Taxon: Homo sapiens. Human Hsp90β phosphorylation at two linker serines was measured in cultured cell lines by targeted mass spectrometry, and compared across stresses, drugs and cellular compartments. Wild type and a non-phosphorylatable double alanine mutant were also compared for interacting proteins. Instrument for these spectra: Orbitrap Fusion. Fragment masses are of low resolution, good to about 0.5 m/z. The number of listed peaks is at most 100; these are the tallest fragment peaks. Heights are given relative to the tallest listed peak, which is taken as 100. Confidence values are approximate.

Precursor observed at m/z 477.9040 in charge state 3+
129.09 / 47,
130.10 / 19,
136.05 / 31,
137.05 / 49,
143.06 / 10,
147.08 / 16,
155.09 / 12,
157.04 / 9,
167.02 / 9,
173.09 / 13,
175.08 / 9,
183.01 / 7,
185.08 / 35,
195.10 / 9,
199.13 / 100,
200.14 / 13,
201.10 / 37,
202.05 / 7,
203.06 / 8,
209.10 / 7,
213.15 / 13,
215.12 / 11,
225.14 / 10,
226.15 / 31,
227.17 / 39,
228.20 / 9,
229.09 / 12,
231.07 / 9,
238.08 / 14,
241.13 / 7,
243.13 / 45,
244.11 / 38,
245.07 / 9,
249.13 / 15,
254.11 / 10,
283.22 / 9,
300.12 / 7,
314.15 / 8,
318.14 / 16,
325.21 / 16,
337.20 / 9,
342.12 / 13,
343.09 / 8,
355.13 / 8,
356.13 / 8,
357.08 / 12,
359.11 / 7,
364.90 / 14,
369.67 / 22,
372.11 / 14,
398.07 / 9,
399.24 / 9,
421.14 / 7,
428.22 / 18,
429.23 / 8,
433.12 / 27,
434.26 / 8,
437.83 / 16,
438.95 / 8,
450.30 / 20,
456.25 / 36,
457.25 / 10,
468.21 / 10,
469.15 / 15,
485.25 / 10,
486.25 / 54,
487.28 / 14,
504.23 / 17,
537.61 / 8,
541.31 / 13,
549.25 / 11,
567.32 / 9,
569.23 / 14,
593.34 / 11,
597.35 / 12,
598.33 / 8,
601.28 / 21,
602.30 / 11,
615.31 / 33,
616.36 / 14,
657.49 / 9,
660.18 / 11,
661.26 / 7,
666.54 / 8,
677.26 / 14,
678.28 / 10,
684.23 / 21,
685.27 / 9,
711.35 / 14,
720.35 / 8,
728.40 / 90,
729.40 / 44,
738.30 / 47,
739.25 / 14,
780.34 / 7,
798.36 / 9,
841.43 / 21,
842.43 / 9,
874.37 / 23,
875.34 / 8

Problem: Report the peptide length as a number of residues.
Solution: It contains 11 residues.

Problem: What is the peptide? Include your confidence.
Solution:
#1 VEETVK[Label:13C(6)15N(2)]HDWDR[Label:13C(6)15N(4)] [confident]

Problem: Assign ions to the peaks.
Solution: 185.08 = y1, 201.10 = a2, 229.09 = b2, 300.12 = y2, 359.11 = y8³⁺, 369.67 = y5²⁺, 437.83 = y6²⁺, 468.21 = y3-H2O, 469.15 = y3-NH3, 486.25 = y3, 537.61 = y8²⁺, 601.28 = y4, 615.31 = b10-H2O²⁺, 720.35 = y5-H2O, 738.30 = y5, 739.25 = y5 M+1, 874.37 = y6, 875.34 = y6 M+1